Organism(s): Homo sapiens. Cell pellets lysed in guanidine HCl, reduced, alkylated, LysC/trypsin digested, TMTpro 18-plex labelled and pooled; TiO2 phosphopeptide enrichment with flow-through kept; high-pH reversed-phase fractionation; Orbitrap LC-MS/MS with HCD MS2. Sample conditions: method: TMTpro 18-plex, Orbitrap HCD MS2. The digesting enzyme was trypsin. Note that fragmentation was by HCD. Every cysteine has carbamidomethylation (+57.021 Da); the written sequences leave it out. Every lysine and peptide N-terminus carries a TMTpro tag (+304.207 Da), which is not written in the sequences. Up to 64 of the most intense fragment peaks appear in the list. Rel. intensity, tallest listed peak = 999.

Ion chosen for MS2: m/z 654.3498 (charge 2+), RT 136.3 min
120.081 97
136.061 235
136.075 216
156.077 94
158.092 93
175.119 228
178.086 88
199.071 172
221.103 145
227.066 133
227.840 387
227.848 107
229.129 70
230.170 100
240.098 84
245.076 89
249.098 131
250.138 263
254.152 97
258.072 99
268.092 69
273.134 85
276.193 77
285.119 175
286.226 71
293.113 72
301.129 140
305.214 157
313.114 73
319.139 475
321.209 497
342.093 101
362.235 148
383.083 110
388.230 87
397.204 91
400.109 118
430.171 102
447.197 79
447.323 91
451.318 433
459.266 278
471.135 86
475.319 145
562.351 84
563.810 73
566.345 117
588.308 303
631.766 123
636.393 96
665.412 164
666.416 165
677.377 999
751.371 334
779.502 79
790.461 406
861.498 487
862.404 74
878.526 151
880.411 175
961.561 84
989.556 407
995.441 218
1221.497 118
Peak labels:
| m/z | ion |
|---|---|
| 319.139 | y2 +HY |
| 447.197 | y3 +Q |
| 362.235 | b1 +G |
| 475.319 | b2 +I |
| 562.351 | b3 +S |
| 677.377 | b4 +D |
| 790.461 | b5 +L |
| 861.498 | b6 +A |
| 989.556 | b7 +Q |
| 563.810 | b8++ +H |
| 301.129 | y2-H2O |
| 430.171 | y3-NH3 |
| 447.323 | a2 |
| 961.561 | a7 |
| 136.075 | imm. Y |
| 305.214 | intact tag |
Possible identities:
  GISDLAQHY, confident
Modified residues: only the fixed ones
Chemical formula: C52[13C]7H91N13[15N]2O18
Theoretical neutral mass: 1306.6842 Da
Precursor mass error: +0.6 ppm
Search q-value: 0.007
Protein's organism: Homo sapiens
Precursor neutral mass: 1306.685 Da
Cleavage: one end was not made by the enzyme
Order not fixed by the main ion series: none